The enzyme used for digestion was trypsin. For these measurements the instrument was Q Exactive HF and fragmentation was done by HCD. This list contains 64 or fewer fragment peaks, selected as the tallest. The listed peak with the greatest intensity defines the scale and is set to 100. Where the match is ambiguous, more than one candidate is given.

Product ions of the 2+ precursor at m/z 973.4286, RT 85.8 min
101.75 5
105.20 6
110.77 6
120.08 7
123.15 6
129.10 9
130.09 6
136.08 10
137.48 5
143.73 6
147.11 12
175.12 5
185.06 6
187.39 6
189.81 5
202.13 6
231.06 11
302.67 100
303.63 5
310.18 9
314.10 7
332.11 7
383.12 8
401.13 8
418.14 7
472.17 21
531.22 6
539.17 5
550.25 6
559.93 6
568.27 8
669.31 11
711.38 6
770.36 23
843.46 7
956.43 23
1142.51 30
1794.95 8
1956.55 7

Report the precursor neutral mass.
1944.843 Da [(m/z − 1.00728) × 2].

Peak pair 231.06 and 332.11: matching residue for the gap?
That is a gap of 101.05, so it matches threonine (T) (residue mass 101.05).

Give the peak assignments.
y1 +K 147.11; y2 +Y 310.18; y4 +EE 568.27; y5 +T 669.31; y6 +T 770.36; y7 +W 956.43; y8 +W 1142.51; b2 +DD 231.06; b3 +T 332.11; y1-18 129.10; y1-17 130.09; y4-18 550.25; b3-18 314.10; b4-18 401.13; b5-18 472.17; imm(Y) 136.08

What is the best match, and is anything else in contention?
1. DDTSANSIWWTTEEYK (prob. 99%)

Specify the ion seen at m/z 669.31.
m/z 669.31 is assigned as y5, that is, the last 5 residues (TEEYK), charge 1+.

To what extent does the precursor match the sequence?
Theoretical m/z 973.4262; mass error +2.5 ppm.

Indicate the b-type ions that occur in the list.
b2 and b3.